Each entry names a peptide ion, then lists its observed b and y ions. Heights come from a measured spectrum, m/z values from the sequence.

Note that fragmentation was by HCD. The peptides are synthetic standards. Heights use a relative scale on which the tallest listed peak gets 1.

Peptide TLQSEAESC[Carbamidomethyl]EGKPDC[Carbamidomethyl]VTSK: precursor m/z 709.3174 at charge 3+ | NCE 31
147.113,0.142 <y1>
215.139,0.475 <b2>
234.145,0.154 <y2>
335.193,0.196 <y3>
343.198,0.168 <b3>
430.230,0.023 <b4>
496.247,0.099 <y9++>
559.272,0.028 <b5>
560.769,0.036 <y10++>
594.292,0.149 <y5>
640.784,0.084 <y11++>
684.300,0.369 <y12++>
748.821,0.249 <y13++>
784.340,0.483 <y14++>
806.371,0.614 <y7>
848.861,0.302 <y15++>
892.377,1.000 <y16++>
934.466,0.039 <y8>
956.407,0.579 <y17++>
991.488,0.160 <y9>
1120.530,0.053 <y10>
1280.561,0.041 <y11>
1367.593,0.094 <y12>
1496.636,0.032 <y13>

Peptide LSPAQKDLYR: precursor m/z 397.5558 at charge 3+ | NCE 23
175.119,0.018 <y1>
201.123,0.162 <b2>
338.182,0.016 <y2>
347.698,0.005 <y5++>
411.727,0.018 <y6++>
427.243,0.006 <b8++>
447.246,0.063 <y7++>
451.266,0.021 <y3>
495.772,1.000 <y8++>
508.774,0.012 <b9++>
539.288,0.286 <y9++>
566.293,0.024 <y4>
694.388,0.029 <y5>
822.447,0.021 <y6>
893.484,0.012 <y7>

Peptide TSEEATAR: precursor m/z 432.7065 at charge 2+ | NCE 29
175.119,0.252 <y1>
189.087,0.446 <b2>
246.156,0.127 <y2>
318.130,0.024 <b3>
347.204,0.213 <y3>
418.241,0.583 <y4>
547.283,0.852 <y5>
676.326,1.000 <y6>
763.358,0.446 <y7>